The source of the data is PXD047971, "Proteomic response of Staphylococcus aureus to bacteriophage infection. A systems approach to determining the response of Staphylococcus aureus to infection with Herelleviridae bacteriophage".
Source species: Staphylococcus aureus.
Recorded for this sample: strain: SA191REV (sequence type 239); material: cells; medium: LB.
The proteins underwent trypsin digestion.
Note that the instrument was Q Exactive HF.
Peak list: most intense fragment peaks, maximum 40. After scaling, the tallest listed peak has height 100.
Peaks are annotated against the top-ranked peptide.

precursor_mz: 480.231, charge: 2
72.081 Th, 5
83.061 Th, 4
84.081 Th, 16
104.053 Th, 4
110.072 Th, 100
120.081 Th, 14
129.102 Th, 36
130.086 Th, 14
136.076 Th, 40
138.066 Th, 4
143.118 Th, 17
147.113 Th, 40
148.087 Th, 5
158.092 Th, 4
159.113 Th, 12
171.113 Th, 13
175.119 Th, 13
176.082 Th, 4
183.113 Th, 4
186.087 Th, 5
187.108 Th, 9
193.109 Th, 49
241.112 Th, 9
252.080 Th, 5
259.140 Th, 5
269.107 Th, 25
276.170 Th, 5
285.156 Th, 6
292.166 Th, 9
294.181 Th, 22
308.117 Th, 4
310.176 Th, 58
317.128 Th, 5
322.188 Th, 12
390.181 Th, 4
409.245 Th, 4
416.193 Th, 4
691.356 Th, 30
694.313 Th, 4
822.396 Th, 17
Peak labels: 175.12: y1, 276.17: y2, 691.36: y6, 822.40: y7, 269.11: b2, 158.09: y1-NH3, 259.14: y2-NH3, 390.18: y3-NH3, 308.12: b3-H2O, 241.11: a2, 285.16: GQV internal, 317.13: MGQ internal, 416.19: MGQV internal, 72.08: imm. V, 104.05: imm. M, 110.07: imm. H
Rank 1: HMGQVMTR (confidence 99%)
PTMs: none; Monoisotopic mass: 958.4477 Da; Matched intensity: 37%; Backbone bonds with an ion: 4 of 7; Measured neutral mass: 958.447 Da; Order not shown by the fragments: G3-M6